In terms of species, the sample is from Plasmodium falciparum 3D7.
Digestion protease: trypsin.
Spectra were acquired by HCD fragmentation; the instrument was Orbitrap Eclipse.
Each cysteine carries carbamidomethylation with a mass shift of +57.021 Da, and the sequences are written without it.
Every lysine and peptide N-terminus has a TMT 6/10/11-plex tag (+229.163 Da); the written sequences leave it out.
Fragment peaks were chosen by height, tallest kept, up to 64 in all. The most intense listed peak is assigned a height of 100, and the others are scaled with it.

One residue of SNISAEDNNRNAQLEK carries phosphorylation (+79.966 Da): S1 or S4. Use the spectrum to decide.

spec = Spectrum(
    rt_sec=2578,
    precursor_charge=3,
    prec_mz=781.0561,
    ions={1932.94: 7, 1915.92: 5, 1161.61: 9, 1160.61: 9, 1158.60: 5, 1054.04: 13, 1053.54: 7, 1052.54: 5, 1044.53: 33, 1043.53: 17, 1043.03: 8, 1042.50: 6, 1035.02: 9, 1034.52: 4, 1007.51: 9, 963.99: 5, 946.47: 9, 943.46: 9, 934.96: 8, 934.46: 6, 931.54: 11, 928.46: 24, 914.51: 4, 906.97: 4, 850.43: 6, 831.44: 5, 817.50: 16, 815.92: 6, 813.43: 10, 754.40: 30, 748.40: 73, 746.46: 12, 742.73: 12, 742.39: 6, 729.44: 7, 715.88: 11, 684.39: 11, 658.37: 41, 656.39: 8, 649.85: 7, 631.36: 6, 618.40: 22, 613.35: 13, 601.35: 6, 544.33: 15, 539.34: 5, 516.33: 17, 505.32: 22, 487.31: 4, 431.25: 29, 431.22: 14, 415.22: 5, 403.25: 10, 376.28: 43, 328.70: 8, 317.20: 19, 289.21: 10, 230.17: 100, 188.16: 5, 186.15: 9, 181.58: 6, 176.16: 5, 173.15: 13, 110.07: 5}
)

A fit to b1 at 317.20 and b2 at 431.25 is obtained with S4 and not with S1. The peptide is SNIS[+79.9663]AEDNNRNAQLEK, with the modification on S4.

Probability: 99%
Annotation:
230.17	intact tag
748.40	precursor-H3PO4^3
376.28	y1
658.37	y9^2
431.25	b2
928.46	b7-H3PO4
505.32	y2
618.40	y3
317.20	b1
516.33	a3
817.50	y5
544.33	b3
613.35	b4-H3PO4
746.46	y4
715.88	y10^2
931.54	y6
684.39	b5-H3PO4
289.21	a1
813.43	b6-H3PO4
403.25	a2
934.96	b15-H3PO4^2+i
729.44	y4-NH3
649.85	y9-NH3^2
934.46	b15-H3PO4^2
1042.50	b8-H3PO4
815.92	y12^2
850.43	y13-H3PO4^2
601.35	y8^2
963.99	y15-H3PO4^2
906.97	y14-H3PO4^2
487.31	y2-H2O
914.51	y6-NH3